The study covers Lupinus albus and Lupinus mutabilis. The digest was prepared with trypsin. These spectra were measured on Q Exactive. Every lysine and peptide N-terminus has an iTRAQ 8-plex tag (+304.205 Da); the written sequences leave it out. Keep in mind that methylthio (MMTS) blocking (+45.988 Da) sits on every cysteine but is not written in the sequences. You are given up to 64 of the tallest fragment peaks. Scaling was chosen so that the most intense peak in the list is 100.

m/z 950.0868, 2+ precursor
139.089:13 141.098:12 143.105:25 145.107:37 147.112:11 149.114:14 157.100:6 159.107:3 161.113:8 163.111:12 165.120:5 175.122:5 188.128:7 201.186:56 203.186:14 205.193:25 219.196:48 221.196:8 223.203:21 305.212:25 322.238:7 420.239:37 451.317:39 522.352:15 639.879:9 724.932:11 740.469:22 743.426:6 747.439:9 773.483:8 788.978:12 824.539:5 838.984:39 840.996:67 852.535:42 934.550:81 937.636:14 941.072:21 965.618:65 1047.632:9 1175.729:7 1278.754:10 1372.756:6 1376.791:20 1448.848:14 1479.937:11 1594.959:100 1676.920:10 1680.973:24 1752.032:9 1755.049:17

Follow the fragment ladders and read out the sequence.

Precursor neutral mass is 1898.159 Da (m/z 950.0868, charge state 2+).

For the y series, read from the C-terminus and start from water plus a proton (19.018):
y1 451.317: +432.299 = K(+304.21)
y2 522.352: +71.035 = A
y(n) 934.550: +412.198 = residues not identified by this step
y(n) 1047.632: +113.082 = L/I
y(n) 1479.937: +432.305 = K(+304.21)
Remainder from the last y ion to MH+: 419.23 = D with the terminal +304.21

b ladder as read from the N-terminus, with a proton (1.007) as the base:
b1 420.239: +419.232 = D with the terminal +304.21
b2 852.535: +432.296 = K(+304.21)
b3 965.618: +113.083 = L/I
b(n) 1278.754: +313.136 = residues not identified by this step
b(n) 1448.848: +170.094 = a gap (could be A + V, or G + L/I, in either order)
Whole peptide (MH+, less water) minus the last b ion: 432.31 = K(+304.21)

Given the precursor mass, the b ion at 1278.754 and the y ion at 522.352 break bonds that are 99.07 apart: V

These singly charged ions give only part of the sequence: DKL<gap 313.136>VAK. Any L could be I.

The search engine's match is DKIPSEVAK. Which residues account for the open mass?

313.136 = PSE (calculated 313.127)
The peptide's calculated mass is 1898.160 Da.

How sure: almost certain
Labelled peaks: whole tag (305.212), b1 (420.239), y1 (451.317), y2 (522.352), b6++ (639.879), b8++ (724.932), y8++ (740.469), a2 (824.539), b2 (852.535), y6 (934.550), a3 (937.636), parent-H2O++ (941.072), b3 (965.618), y7 (1047.632), b6 (1278.754), b8 (1448.848), y8 (1479.937)